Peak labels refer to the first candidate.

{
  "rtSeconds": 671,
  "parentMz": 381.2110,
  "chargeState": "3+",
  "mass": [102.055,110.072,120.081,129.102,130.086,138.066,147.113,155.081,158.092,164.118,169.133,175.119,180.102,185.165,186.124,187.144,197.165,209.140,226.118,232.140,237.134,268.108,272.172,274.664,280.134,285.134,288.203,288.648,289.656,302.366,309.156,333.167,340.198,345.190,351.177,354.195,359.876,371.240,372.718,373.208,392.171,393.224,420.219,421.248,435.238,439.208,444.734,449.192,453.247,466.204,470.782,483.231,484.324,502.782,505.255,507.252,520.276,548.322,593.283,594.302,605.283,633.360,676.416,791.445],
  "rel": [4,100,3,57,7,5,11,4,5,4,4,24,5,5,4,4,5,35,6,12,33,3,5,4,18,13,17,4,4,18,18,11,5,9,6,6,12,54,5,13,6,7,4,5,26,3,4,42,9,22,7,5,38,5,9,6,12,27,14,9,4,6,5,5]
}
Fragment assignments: 110.07 -> immonium H, 371.24 -> y(3)-CH4SO, 484.32 -> y(4)-CH4SO, 209.14 -> a(2), 237.13 -> b(2), 548.32 -> y(4), 435.24 -> y(3), 175.12 -> y(1), 466.20 -> b(4), 288.20 -> y(2), 359.88 -> p-CH4SO+++, 333.17 -> b(3)-H2O, 345.19 -> b(6)-H2O++, 594.30 -> b(5), 453.25 -> y(7)++, 470.78 -> y(8)-CH4SO++, 354.20 -> b(6)++, 351.18 -> b(3), 791.45 -> y(6), 502.78 -> y(8)++, 421.25 -> y(7)-CH4SO++, 676.42 -> y(5), 158.09 -> y(1)-NH3, 288.65 -> b(5)-H2O++, 274.66 -> y(4)++, 444.73 -> y(7)-NH3++
Leading candidate: HVNDKLM[+15.9949]LR (confident)
Modifications: oxidation on M7; Calculated monoisotopic mass: 1140.6074 Da; Precursor mass error: +3.3 ppm; Share of listed intensity explained: 57%; Bonds covered: 8 of 8; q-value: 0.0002; Measured neutral mass: 1140.611 Da; Cleavage: one end was not made by the enzyme; Residues the ladder does not order: none

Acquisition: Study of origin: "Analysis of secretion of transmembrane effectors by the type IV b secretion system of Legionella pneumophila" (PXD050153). Taxonomy: Legionella pneumophila. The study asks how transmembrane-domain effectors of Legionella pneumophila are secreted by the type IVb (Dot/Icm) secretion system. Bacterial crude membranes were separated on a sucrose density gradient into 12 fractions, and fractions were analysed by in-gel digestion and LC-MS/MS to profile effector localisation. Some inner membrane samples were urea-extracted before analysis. Enzyme used for proteolysis: trypsin. Note that the data were acquired on Q Exactive with HCD fragmentation.